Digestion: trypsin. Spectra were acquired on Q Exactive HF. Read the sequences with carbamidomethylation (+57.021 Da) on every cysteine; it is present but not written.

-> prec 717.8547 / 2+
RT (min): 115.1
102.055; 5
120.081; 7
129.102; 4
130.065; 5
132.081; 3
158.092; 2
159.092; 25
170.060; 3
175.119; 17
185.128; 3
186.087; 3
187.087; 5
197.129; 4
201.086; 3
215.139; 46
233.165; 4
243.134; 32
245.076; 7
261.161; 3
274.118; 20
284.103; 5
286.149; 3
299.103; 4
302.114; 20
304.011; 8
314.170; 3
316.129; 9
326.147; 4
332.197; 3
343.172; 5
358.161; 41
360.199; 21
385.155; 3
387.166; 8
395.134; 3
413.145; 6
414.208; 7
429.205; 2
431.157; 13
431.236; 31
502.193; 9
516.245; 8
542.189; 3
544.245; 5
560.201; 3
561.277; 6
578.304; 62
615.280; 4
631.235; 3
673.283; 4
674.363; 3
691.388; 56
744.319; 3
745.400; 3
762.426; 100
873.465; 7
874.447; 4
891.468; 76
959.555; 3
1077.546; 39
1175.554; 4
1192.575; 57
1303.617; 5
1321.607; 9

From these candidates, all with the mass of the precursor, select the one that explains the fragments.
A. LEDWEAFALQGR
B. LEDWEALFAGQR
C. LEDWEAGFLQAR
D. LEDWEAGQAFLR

B
Matching b and y ions: 13 for A, 15 for B, 12 for C and 12 for D.

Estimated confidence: confident
Explained peaks: 102.06 is immonium E, 120.08 is immonium F, 158.09 is y1-17, 159.09 is immonium W, 175.12 is y1, 185.13 is int. AL, 186.09 is int. GQ, 201.09 is int. EA, 215.14 is a2, 233.17 is int. LF-28, 243.13 is b2, 245.08 is int. ED, 261.16 is int. LF, 274.12 is int. DW-28, 286.15 is y2-17, 302.11 is int. DW, 314.17 is int. EAL, 316.13 is int. WE, 332.20 is int. ALF, 343.17 is y3-17, 358.16 is b3, 360.20 is y3, 387.17 is int. WEA, 413.15 is int. EDW-18, 414.21 is y4-17, 431.16 is int. EDW, 431.24 is y4, 502.19 is int. DWEA, 516.25 is a4, 544.25 is b4, 560.20 is int. EDWE, 561.28 is y5-17, 578.30 is y5, 673.28 is b5, 674.36 is y6-17, 691.39 is y6, 744.32 is b6, 745.40 is y7-17, 762.43 is y7, 873.47 is y8-18, 874.45 is y8-17, 891.47 is y8, 1077.55 is y9, 1175.55 is y10-17, 1192.58 is y10, 1303.62 is y11-18, 1321.61 is y11